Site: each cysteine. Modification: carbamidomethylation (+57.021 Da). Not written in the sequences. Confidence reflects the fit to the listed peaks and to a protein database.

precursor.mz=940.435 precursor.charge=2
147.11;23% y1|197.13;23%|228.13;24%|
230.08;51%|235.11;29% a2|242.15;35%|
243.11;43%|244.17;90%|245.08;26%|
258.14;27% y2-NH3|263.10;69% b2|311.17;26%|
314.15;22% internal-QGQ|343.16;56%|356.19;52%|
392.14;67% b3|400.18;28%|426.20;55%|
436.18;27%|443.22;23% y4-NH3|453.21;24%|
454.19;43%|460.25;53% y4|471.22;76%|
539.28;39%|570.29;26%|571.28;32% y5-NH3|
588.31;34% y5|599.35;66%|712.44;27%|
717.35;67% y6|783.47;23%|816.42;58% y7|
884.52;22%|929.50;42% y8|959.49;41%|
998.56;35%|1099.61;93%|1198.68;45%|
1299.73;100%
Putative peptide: FDEMQNWLVEQGQQK - high
Formula: C82H122N22O27S | Monoisotopic mass: 1878.8570 Da | Matched intensity: 31% | Bonds covered: 8 of 14 | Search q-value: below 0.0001 | Taxon: Staphylococcus aureus | Neutral mass: 1878.855 Da | Residues whose order the peaks leave open: F1-D2, M4-W7, G12-Q14

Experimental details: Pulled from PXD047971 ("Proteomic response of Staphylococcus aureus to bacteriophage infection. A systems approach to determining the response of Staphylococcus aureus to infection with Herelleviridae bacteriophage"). Sample from Staphylococcus aureus. Sample conditions: strain: SA191REV (sequence type 239); material: cells; medium: LB. Enzymatic digestion was performed using trypsin. Mass spectrometer used: Q Exactive HF.